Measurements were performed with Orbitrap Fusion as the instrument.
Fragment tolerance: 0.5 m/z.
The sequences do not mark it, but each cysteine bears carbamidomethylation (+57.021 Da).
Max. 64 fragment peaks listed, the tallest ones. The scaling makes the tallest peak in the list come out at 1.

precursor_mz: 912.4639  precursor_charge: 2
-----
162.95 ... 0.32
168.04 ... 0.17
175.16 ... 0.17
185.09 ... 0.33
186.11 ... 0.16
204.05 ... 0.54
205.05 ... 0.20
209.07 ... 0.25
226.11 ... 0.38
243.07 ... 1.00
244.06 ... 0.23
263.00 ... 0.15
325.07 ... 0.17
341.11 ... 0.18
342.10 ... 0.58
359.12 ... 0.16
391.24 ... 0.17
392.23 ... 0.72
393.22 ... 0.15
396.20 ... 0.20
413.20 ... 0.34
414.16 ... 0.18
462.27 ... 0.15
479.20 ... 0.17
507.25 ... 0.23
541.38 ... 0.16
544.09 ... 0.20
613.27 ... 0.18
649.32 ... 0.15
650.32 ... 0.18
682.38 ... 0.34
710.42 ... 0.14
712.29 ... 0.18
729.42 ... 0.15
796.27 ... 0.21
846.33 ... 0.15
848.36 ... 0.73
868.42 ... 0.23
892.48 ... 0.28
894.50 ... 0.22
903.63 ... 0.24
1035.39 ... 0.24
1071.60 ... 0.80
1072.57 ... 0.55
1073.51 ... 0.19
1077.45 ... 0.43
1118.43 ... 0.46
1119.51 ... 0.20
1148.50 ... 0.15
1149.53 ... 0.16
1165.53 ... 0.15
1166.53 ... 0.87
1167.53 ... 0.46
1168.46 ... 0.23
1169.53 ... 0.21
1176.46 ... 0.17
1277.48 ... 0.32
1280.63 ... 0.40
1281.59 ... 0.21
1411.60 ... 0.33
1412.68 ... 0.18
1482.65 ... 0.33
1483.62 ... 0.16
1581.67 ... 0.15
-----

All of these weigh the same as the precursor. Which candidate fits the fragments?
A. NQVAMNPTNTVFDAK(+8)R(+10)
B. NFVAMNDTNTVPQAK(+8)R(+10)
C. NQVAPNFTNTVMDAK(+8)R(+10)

A, peptide NQVAMNPTNTVFDAK(+8)R(+10). Matches among the b and y ions: 13 for A, 2 for B and 9 for C.

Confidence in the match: 99%
Marked peaks:
y1: 185.09
y3: 392.23
y4: 507.25
y10: 1166.53
y11: 1280.63
y12: 1411.60
y13: 1482.65
y14: 1581.67
b2: 243.07
b3: 342.10
b4: 413.20
b5: 544.09
y1-17: 168.04
y10-18: 1148.50
y10-17: 1149.53
b2-17: 226.11
b3-17: 325.07
b4-17: 396.20
precursor-18^2: 903.63
y3 isotope: 393.22
y10 isotope: 1167.53
y11 isotope: 1281.59
y12 isotope: 1412.68
y13 isotope: 1483.62